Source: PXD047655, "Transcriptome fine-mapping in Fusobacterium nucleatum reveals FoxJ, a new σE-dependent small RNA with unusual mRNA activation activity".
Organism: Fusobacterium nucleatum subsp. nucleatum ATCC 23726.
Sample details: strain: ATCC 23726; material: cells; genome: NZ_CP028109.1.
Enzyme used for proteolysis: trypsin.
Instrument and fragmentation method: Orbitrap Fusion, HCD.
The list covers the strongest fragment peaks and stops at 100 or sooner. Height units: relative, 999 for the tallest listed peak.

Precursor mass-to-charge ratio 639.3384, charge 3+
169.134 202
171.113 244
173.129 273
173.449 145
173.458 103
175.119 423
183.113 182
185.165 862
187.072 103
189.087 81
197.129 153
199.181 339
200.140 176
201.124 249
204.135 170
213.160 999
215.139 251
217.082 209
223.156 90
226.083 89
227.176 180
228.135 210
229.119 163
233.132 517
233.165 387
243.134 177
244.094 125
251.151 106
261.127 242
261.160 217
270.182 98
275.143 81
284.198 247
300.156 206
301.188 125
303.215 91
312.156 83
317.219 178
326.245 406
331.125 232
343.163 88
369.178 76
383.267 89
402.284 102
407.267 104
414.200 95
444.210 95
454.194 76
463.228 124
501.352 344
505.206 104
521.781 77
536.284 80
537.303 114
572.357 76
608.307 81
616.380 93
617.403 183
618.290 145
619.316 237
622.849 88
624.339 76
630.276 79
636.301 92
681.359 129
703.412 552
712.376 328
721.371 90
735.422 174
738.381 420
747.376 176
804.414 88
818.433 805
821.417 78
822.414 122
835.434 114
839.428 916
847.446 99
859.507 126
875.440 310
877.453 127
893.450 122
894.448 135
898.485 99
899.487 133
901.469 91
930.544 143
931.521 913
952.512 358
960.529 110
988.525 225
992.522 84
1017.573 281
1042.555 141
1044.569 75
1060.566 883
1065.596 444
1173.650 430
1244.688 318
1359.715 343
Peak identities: {"y1 +R": 175.119, "y2 +K": 303.215, "y3 +V": 402.284, "y4 +V": 501.352, "y5 +D": 616.380, "y6 +S": 703.412, "y7 +D": 818.433, "y8 +L": 931.521, "y9 +E": 1060.566, "y10 +L": 1173.650, "y11 +A": 1244.688, "y11²⁺": 622.849, "y12 +D": 1359.715, "b2 +IS": 201.124, "b4 +EN": 444.210, "y9-H2O": 1042.555, "y9-H2O²⁺": 521.781, "y16-NH3²⁺": 893.450, "b2-H2O": 183.113, "b3-H2O": 312.156, "a2": 173.129, "int. LDA": 300.156, "int. SEN": 331.125, "int. NLD": 343.163, "int. NLDA": 414.200}
Interpretation: ISENLDALELDSDVVKR
Certainty: confident, 99%
Precursor error: +1.8 ppm
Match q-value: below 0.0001
Source protein: arsenite-transporting ATPase (HMPREF0397_1651, D5REL6)
Organism: Fusobacterium nucleatum